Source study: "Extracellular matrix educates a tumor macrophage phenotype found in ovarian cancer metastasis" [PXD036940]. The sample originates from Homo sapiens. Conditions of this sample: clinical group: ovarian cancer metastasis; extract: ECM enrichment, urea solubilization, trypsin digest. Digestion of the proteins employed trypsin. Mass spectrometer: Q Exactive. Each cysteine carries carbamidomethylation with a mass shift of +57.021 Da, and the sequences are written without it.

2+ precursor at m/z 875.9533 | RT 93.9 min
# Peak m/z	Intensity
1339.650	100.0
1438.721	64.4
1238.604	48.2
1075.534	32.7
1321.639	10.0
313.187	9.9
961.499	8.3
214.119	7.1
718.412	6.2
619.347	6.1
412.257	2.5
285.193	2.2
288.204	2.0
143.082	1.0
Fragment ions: 143.082 b1 | 214.119 b2 | 285.193 a3 | 288.204 y2 | 313.187 b3 | 412.257 b4 | 619.347 y5 | 718.412 y6 | 961.499 y8 | 1075.534 y9 | 1238.604 y10 | 1321.639 y11-H2O | 1339.650 y11 | 1438.721 y12
Match: [+43.0058]-VAVVTYNNEVTTEIR, probability 0.85
Precursor mass error: +1.3 ppm | Intensity explained: 100% | Cleavages seen: 10 of 14 | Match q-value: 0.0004